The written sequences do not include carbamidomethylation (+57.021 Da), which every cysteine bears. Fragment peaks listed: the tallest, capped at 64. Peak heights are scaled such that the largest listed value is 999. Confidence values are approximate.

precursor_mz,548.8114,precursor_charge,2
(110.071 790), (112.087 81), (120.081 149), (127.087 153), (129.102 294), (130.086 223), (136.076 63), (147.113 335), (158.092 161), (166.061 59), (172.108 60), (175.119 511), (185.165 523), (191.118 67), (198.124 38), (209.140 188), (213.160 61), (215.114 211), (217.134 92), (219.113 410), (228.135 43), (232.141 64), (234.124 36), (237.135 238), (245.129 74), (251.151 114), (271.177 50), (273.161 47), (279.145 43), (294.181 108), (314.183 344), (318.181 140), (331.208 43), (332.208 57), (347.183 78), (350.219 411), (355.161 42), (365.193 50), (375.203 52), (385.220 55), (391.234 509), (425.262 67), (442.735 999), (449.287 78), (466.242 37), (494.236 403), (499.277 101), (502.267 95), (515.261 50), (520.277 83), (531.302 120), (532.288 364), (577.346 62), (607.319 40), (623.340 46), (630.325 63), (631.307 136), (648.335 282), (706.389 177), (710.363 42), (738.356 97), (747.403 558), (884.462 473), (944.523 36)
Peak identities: {"147.11": "y1 +K", "294.18": "y2 +F", "391.23": "y3 +P", "520.28": "y4 +E", "648.34": "y5 +Q", "747.40": "y6 +V", "884.46": "y7 +H", "442.74": "y7^2+", "499.28": "y8^2+ +I", "213.16": "b2 +VI", "350.22": "b3 +H", "449.29": "b4 +V", "577.35": "b5 +Q", "706.39": "b6 +E", "129.10": "y1-18", "130.09": "y1-17", "502.27": "y4-18", "630.33": "y5-18", "631.31": "y5-17", "332.21": "b3-18", "185.17": "a2", "209.14": "HV-28 internal", "217.13": "PF-28 internal", "228.14": "VQ internal", "237.14": "HV internal", "245.13": "PF internal", "251.15": "IH internal", "355.16": "QEP internal", "365.19": "HVQ internal", "494.24": "HVQE internal", "110.07": "Imm-H", "120.08": "Imm-F"}
Proposed peptide: VIHVQEPFK
Reliability: near certain
Mods: none
Molecular formula: C52H81N13O13
Calculated monoisotopic mass: 1095.6077 Da
Precursor mass error: +0.5 ppm
Share of listed intensity explained: 68%
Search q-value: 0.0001
Protein: 3-deoxy-7-phosphoheptulonate synthase (aroF, A0A857DH93)
Protein's organism: Dehalobacter restrictus

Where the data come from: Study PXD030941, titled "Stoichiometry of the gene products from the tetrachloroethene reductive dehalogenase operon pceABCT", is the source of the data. The sample under study is from Dehalobacter restrictus. Enzyme used for proteolysis: trypsin. Fragmentation by HCD; spectra measured on Orbitrap Exploris 480.